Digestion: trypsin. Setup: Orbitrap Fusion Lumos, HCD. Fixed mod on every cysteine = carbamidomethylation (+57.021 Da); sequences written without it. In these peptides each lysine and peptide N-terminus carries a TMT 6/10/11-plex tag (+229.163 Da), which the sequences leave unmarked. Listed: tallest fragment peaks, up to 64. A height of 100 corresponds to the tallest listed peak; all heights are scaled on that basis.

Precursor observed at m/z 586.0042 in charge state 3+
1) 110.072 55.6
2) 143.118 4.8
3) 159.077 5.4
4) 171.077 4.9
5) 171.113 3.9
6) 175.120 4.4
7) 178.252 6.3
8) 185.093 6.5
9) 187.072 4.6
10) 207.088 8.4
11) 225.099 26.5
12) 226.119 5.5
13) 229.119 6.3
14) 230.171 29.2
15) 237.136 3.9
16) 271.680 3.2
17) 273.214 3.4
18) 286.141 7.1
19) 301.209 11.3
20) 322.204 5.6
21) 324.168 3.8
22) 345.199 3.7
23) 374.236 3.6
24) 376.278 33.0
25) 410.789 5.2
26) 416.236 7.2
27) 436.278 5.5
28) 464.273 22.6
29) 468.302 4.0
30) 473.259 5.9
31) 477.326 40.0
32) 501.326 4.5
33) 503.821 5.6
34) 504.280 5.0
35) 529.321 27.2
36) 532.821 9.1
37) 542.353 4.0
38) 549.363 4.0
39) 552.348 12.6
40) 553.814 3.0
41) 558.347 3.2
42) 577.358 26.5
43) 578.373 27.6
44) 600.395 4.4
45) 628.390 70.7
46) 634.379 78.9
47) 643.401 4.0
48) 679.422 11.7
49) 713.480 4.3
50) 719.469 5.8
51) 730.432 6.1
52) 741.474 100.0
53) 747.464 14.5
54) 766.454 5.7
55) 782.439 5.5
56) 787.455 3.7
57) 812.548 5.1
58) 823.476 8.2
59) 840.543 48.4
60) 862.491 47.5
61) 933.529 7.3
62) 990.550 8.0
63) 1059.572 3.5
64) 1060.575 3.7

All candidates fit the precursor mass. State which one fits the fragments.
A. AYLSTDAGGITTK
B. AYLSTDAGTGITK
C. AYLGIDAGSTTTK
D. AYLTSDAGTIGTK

(C)
The number of matched b and y ions is 6 for A, 5 for B, 14 for C and 5 for D.

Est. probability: 0.99
Ion assignments: 376.278 -> y(1), 477.326 -> y(2), 578.373 -> y(3), 679.422 -> y(4), 766.454 -> y(5), 823.476 -> y(6), 301.209 -> b(1), 464.273 -> b(2), 577.358 -> b(3), 634.379 -> b(4), 747.464 -> b(5), 862.491 -> b(6), 933.529 -> b(7), 990.550 -> b(8), 1059.572 -> b(9)-H2O, 273.214 -> a(1), 436.278 -> a(2), 549.363 -> a(3), 719.469 -> a(5), 286.141 -> int(GID), 230.171 -> whole tag, 1060.575 -> b(9)-H2O 13C